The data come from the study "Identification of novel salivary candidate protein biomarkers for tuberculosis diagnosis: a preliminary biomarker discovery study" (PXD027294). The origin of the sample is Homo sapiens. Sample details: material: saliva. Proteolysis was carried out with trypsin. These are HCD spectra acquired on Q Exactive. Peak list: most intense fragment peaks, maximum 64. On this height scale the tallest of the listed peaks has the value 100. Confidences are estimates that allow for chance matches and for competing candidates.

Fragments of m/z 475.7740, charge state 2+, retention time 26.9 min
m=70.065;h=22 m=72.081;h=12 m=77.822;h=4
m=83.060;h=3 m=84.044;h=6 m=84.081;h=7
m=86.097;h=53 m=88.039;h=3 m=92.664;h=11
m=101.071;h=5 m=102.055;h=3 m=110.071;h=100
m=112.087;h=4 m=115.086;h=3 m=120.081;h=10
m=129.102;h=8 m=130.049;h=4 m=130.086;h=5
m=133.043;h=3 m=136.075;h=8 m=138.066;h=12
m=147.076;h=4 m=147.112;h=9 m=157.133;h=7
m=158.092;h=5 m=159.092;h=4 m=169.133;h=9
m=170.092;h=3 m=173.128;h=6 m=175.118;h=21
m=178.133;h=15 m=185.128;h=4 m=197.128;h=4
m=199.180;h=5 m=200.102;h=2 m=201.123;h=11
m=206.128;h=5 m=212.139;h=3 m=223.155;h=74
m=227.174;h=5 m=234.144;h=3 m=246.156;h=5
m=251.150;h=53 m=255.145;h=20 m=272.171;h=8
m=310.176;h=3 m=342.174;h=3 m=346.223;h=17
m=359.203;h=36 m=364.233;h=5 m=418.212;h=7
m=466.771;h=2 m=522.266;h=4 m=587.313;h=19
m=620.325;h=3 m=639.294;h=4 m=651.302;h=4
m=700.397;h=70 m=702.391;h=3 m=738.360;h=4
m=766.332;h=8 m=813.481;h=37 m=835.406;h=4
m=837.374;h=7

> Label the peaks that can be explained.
{"110.071": "Imm-H", "223.155": "a2", "700.397": "y6", "251.150": "b2", "86.097": "Imm-L/I", "813.481": "y7", "359.203": "b6^2", "70.065": "Imm-P", "587.313": "y5", "346.223": "b3-H2O", "147.112": "y1", "129.102": "y1-H2O", "84.081": "Imm-K-NH3", "84.044": "Imm-Q-NH3", "130.086": "y1-NH3", "199.180": "internal-LL-CO", "227.174": "internal-LL", "101.071": "Imm-Q", "364.233": "b3", "234.144": "y2", "466.771": "prec-H2O^2"}

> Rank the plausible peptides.
HLLPQQSK - 98%

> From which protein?
Isoform 3 of Alpha-1-antichymotrypsin (SERPINA3, P01011-3), residues 82 to 89.